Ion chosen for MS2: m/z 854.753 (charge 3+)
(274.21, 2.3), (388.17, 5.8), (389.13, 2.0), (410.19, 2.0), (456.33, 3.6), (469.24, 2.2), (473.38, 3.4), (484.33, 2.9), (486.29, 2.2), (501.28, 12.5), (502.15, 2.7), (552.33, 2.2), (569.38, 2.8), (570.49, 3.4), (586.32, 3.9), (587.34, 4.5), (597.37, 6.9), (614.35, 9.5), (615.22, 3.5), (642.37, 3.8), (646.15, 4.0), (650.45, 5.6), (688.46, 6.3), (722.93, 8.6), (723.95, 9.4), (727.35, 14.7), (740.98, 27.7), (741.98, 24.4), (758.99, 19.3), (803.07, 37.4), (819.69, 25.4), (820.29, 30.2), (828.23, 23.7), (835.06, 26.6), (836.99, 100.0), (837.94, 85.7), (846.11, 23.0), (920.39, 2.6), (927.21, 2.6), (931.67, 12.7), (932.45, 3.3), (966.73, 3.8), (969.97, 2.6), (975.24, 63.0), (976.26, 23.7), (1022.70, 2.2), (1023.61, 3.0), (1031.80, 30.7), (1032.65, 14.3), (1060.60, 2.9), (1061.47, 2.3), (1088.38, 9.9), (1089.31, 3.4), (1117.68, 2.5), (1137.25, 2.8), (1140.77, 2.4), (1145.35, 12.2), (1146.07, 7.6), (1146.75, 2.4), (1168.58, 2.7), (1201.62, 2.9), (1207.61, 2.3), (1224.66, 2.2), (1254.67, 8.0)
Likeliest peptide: C(cam)LNLISD(cam)SNINNSSVAEKEEIR
Confidence in the match: 25%
Not ruled out: C(cam)LNLISDSNINNSSVAEKEE(cam)IR (confidence 5%); other (confidence 70%)
The fragments leave the site open.
Fragment ions, assuming the first:
| m/z | ion |
|---|---|
| 1060.60 | y9+ |
| 931.67 | y16++ |
| 975.24 | y17++ |
| 1031.80 | y18++ |
| 1088.38 | y19++ |
| 1145.35 | y20++ |
| 1201.62 | y21++ |
| 274.21 | b2+ |
| 388.17 | b3+ |
| 501.28 | b4+ |
| 614.35 | b5+ |
| 484.33 | b4-NH3+ |
| 597.37 | b5-NH3+ |
| 389.13 | b3+ isotope |
| 502.15 | b4+ isotope |
| 615.22 | b5+ isotope |
| 1061.47 | y9+ isotope |

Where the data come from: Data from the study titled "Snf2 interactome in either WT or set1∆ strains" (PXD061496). The origin of the sample is Saccharomyces cerevisiae. The sample: material: Snf2-GFP affinity purification; extract: GFP nanobody pull-down, in-gel trypsin digest. Peptides were produced with trypsin as the protease. Instrument = Orbitrap Fusion. Fragments were measured at unit resolution, so match them within 0.5 m/z.